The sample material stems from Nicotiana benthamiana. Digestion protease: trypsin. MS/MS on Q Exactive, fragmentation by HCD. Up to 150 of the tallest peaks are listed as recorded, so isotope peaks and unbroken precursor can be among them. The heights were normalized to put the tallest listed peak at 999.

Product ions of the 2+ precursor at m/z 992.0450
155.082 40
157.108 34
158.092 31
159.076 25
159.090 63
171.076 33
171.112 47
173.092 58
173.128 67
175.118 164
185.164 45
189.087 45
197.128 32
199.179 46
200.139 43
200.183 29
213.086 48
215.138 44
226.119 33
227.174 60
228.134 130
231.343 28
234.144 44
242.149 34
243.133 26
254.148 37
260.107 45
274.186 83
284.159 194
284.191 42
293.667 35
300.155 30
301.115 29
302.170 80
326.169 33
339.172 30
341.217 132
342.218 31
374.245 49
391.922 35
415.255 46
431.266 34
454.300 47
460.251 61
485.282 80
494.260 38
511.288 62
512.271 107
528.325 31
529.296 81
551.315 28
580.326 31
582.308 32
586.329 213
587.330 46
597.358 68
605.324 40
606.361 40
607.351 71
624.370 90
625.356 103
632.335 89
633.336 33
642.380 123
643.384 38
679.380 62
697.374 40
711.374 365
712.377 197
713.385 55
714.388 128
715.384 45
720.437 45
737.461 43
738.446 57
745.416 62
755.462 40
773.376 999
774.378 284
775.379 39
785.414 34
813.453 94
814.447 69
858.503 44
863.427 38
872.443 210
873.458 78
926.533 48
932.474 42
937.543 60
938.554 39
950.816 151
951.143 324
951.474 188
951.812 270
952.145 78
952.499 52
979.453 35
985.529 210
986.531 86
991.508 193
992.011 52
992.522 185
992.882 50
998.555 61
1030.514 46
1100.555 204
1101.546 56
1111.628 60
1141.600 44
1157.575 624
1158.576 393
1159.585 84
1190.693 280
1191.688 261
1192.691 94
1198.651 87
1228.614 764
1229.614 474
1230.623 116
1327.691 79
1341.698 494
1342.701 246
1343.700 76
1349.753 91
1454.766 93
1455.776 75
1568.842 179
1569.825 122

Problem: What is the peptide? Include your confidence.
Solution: {"STLLNLLAGDLVPSEGEVR": "secure, 99%"}

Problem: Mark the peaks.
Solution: 175.118 (y1), 274.186 (y2), 460.251 (y4), 773.376 (y7), 872.443 (y8), 985.529 (y9), 1100.555 (y10), 1157.575 (y11), 1228.614 (y12), 1341.698 (y13), 1454.766 (y14), 189.087 (b2), 302.170 (b3), 415.255 (b4), 529.296 (b5), 642.380 (b6), 755.462 (b7), 998.555 (b10), 1111.628 (b11), 157.108 (y1-H2O), 158.092 (y1-NH3), 171.076 (b2-H2O), 284.159 (b3-H2O), 511.288 (b5-H2O), 512.271 (b5-NH3), 624.370 (b6-H2O), 625.356 (b6-NH3), 737.461 (b7-H2O), 738.446 (b7-NH3), 197.128 (VP internal), 199.179 (LL-CO internal), 200.139 (LN-CO internal), 215.138 (TL internal), 227.174 (LL internal), 228.134 (LN internal), 242.149 (LAG internal), 341.217 (LLN internal), 454.300 (LLNL internal), 342.218 (LLN internal isotope), 643.384 (b6 isotope), 774.378 (y7 isotope), 775.379 (y7 2nd isotope), 986.531 (y9 isotope), 1158.576 (y11 isotope), 1159.585 (y11 2nd isotope), 1229.614 (y12 isotope), 1230.623 (y12 2nd isotope), 1342.701 (y13 isotope), 1343.700 (y13 2nd isotope), 1455.776 (y14 isotope)

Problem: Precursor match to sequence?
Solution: Since the calculated m/z is 992.0415, the error works out to +3.5 ppm.